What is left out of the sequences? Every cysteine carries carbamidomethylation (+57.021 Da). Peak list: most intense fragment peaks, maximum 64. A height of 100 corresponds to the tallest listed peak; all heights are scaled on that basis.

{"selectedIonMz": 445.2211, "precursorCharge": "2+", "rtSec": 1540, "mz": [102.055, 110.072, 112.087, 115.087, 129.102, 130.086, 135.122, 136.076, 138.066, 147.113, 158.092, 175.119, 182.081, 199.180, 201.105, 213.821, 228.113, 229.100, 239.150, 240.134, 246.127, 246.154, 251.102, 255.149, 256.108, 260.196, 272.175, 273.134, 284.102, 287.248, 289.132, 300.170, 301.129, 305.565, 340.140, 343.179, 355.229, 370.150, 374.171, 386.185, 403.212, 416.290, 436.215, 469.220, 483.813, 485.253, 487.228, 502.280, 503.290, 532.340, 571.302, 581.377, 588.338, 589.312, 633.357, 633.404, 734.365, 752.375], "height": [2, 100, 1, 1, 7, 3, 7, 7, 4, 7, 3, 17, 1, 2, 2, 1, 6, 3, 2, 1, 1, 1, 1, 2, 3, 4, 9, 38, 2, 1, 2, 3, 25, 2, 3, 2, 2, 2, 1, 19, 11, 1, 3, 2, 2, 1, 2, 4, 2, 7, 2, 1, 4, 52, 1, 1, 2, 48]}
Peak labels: 175.119 -> y1 +R; 403.212 -> y3 +PM; 502.280 -> y4 +V; 589.312 -> y5 +S; 752.375 -> y6 +Y; 301.129 -> b2 +HY; 487.228 -> b4 +SV; 158.092 -> y1-NH3; 289.132 -> y2-NH3; 386.185 -> y3-NH3; 485.253 -> y4-NH3; 571.302 -> y5-H2O; 734.365 -> y6-H2O; 370.150 -> b3-H2O; 469.220 -> b4-H2O; 273.134 -> a2; 436.215 -> p-H2O++; 201.105 -> int(PM-CO); 229.100 -> int(PM); 251.102 -> int(YS); 110.072 -> Imm-H; 112.087 -> Imm-R-NH3; 136.076 -> Imm-Y
Rank 1: HYSVPMR
Match confidence: very high
PTMs: none | Elemental formula: C39H60N12O10S | Theoretical neutral mass: 888.4276 Da | Mass error: +0.0 ppm | Explained intensity: 78% | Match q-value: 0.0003 | Precursor neutral mass: 888.428 Da | Residues whose order the peaks leave open: P5-M6

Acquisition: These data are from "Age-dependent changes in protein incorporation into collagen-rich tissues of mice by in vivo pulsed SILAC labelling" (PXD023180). Taxonomy: Mus musculus. Recorded for this sample: treatment: pulsed SILAC heavy lysine diet. The proteins were cleaved with trypsin. Frag. method: HCD.